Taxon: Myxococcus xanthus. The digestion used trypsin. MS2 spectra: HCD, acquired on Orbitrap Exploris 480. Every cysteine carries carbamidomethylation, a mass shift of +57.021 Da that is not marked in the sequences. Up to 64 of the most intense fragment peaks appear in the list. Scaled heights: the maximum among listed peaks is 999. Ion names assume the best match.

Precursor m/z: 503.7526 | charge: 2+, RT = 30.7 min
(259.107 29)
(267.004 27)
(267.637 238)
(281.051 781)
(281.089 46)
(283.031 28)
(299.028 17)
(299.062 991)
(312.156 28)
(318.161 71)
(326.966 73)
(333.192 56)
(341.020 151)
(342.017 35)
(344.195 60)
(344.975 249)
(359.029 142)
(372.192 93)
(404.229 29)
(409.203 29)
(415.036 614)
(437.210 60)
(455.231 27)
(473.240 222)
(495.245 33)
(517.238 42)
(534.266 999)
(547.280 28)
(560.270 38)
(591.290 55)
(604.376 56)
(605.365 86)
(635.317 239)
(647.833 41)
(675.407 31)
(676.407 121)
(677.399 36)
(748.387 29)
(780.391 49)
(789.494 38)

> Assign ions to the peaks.
mz,ion
437.210,y3+ +FDR
534.266,y4+ +P
267.637,y4++
635.317,y5+ +T
318.161,y5++
748.387,y6+ +I
259.107,b2+ +(pyro)-QF
372.192,b3+ +I
473.240,b4+ +T
517.238,y4-NH3+
455.231,b4-H2O+
344.195,a3+
495.245,parent-NH3++

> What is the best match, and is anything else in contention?
(pyro)-QFITPFDR - near certain, 99%

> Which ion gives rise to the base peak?
m/z: 534.266 | Ion: y4+ | Description: the last 4 residues (PFDR), charge 1+

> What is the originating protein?
Phosphate transport regulator (BHS09_10830, A0AAE6FYH4), residues 68 to 75; the same sequence is also encoded elsewhere (other genes: 1).

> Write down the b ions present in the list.
b2, b3 and b4.

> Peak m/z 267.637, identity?
The ion y4++ accounts for m/z 267.637: the last 4 residues (PFDR), charge 2+.